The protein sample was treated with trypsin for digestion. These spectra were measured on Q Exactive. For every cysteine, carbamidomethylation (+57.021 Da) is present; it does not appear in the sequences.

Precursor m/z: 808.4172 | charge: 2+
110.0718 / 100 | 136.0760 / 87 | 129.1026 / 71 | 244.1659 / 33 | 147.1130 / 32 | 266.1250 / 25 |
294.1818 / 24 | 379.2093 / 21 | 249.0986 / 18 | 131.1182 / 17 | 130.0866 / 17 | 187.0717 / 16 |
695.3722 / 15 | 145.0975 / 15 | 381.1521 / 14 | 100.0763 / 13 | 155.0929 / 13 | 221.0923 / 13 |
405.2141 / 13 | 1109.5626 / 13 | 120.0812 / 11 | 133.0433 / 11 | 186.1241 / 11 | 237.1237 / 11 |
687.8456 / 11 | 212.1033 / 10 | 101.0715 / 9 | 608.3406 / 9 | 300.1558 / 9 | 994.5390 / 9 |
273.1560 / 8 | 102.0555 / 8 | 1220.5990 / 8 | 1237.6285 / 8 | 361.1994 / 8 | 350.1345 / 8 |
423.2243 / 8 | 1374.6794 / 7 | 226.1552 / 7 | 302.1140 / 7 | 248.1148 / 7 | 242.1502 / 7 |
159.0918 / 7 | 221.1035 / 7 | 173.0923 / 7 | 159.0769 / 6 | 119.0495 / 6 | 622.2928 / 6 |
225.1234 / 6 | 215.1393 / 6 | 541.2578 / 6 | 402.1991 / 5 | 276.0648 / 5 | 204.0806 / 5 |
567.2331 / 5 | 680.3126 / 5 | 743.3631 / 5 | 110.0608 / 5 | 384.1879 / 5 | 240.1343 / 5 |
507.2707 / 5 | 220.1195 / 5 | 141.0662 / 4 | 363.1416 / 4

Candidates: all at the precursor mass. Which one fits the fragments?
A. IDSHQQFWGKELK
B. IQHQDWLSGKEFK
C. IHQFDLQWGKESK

B, peptide IQHQDWLSGKEFK. The matched b and y ions number 1 for A, 14 for B and 3 for C.

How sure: very strong, 99%
Assigned peaks: y1 (147.1130), y2 (294.1818), y3 (423.2243), y5 (608.3406), y6 (695.3722), y8 (994.5390), y9 (1109.5626), y10 (1237.6285), y11 (1374.6794), y11 2+ (687.8456), b2 (242.1502), b3 (379.2093), b4 (507.2707), b5 (622.2928), y1-H2O (129.1026), y1-NH3 (130.0866), y3-H2O (405.2141), y10-NH3 (1220.5990), y12-NH3 2+ (743.3631), b2-NH3 (225.1234), b3-H2O (361.1994), internal SGK (273.1560), internal HQD (381.1521), internal SGKE (402.1991), internal HQDW (567.2331), immonium Q (101.0715), immonium E (102.0555), immonium H (110.0718), immonium F (120.0812), immonium W (159.0918)